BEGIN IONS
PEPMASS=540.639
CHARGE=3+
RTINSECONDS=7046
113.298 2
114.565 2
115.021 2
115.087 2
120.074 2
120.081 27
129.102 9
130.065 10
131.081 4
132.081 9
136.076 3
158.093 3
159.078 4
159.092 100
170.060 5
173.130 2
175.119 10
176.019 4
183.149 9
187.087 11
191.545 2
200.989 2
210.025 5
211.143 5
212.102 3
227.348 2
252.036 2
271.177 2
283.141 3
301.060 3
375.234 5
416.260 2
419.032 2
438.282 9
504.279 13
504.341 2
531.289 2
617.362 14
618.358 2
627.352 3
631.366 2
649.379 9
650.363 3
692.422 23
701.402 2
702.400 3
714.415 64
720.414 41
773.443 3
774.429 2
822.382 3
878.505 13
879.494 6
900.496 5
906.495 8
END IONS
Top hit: RPAIPGGAWPLESLR
Assignment confidence: firm, 99%
Lower-ranked matches: none
Chemical formula: C74H118N22O19
Intensity explained: 70%
Backbone bonds with an ion: 8 of 14
Protein: Large ribosomal subunit protein uL29m (LtaPh_0402500, A0A640K7U3)
Protein positions: 26-40
Protein's organism: Leishmania tarentolae
Measured neutral mass: 1618.895 Da
Stretches of unproven order: R1-I4, P5-G7, S13-L14
Peaks accounted for: 158.093 (y1-NH3), 159.092 (W immonium), 175.119 (y1), 183.149 (int. IP-CO), 211.143 (int. IP), 212.102 (int. PGG), 271.177 (y2-NH3), 283.141 (int. PGGA), 375.234 (y3), 438.282 (b4), 504.279 (y4), 617.362 (y5), 631.366 (b7-H2O), 649.379 (b7), 692.422 (a8), 702.400 (b8-H2O), 714.415 (y6), 720.414 (b8), 878.505 (a9), 900.496 (y7), 906.495 (b9)

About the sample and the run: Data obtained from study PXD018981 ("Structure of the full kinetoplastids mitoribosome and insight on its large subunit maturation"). The study's record names Leishmania tarentolae and Trypanosoma cruzi cruzi. Proteins precipitated in cold ammonium acetate/methanol, digested with trypsin, analysed by nanoLC-MS/MS on a Q Exactive Plus with EASY-nanoLC 1000, label-free. Protein cleavage by trypsin.